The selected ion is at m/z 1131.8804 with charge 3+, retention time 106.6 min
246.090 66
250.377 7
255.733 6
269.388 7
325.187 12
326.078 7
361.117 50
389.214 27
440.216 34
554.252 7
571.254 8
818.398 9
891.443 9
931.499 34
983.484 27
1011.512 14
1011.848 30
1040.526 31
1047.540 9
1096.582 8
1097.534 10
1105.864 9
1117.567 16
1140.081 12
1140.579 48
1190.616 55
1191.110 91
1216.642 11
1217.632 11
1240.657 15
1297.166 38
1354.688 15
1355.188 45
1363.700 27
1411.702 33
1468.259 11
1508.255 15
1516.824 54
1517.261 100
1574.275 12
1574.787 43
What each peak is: 389.21 (y3 +VDR); 931.50 (y7); 1117.57 (y9 +AD); 1216.64 (y10 +V); 1363.70 (y11 +F); 983.48 (y17 2+); 1096.58 (y19 2+ +LL); 1140.08 (y20 2+ +S); 1190.62 (y21 2+ +T); 1297.17 (y23 2+ +NV); 1354.69 (y24 2+ +D); 1517.26 (y27 2+ +PLN(deam)); 1011.85 (y27 3+); 1574.79 (y28 2+ +D); 246.09 (b2 +NM); 361.12 (b3 +D); 571.25 (b5 +PL); 1508.26 (y27-H2O 2+); 1191.11 (y21 2+ isotope); 1355.19 (y24 2+ isotope)
Best candidate: NMDPLN(deam)DNVTSLLNASSDKFVADLWKDVDR (confidence 65%); NMDPLNDNVTSLLNASSDKFVADLWKDVDR isolated at M+1 (confidence 20%); other (confidence 15%)
Either deamidation, or the instrument picked a heavier isotope.
Taxon: Homo sapiens
Observed mass: 3392.619 Da

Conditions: Sampled organism(s): Homo sapiens. Conditions of this sample: material: lung tissue; clinical group: lung adenocarcinoma tumor; method: nanoLC-MS/MS, Q Exactive Plus, data-dependent, label-free. Digest: trypsin. Acquired with HCD fragmentation.